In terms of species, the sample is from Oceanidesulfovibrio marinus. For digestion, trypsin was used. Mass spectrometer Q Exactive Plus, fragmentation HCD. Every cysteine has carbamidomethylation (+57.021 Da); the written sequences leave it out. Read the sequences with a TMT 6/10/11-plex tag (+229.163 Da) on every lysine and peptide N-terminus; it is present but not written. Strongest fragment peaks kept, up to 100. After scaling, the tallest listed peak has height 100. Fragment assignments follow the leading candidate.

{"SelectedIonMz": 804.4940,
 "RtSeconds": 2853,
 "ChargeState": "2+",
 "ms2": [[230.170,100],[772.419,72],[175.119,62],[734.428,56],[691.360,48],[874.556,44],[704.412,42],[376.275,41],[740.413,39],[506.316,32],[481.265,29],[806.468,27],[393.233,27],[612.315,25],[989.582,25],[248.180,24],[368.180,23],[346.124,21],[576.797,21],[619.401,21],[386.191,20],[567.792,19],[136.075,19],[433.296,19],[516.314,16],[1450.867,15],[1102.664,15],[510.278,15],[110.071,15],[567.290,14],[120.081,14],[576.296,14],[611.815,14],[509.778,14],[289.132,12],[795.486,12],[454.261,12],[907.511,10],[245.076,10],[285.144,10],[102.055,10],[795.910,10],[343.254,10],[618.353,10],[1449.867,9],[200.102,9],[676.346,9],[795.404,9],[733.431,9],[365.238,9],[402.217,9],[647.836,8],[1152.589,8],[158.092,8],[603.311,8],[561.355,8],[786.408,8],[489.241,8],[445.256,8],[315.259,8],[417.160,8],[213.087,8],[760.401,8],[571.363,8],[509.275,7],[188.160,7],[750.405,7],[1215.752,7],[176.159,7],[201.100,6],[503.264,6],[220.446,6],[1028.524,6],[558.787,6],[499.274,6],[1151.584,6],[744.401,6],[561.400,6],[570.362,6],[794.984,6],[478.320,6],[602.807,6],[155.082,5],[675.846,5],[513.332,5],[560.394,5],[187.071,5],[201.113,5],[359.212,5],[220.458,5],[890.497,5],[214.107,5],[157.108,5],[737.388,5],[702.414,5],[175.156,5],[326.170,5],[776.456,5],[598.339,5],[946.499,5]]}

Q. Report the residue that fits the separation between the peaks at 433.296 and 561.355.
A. They sit 128.059 apart, and that matches glutamine (Q) (residue mass 128.059).

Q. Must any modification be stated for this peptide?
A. Yes. On the peptide: deamidation on N4.

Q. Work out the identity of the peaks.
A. whole tag = 230.170, b4+ = 734.428, y6+ = 874.556, y1+ = 376.275, b2+ = 506.316, b1+ = 393.233, y7+ = 989.582, b3+ = 619.401, immonium Y = 136.075, y2+ = 433.296, y8+ = 1102.664, p-H2O++ = 795.486, a1+ = 365.238, y3+ = 561.355, y9+ = 1215.752, a2+ = 478.320

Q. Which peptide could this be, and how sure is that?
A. YIIN(+0.98)SLLQGK
Match confidence: almost certain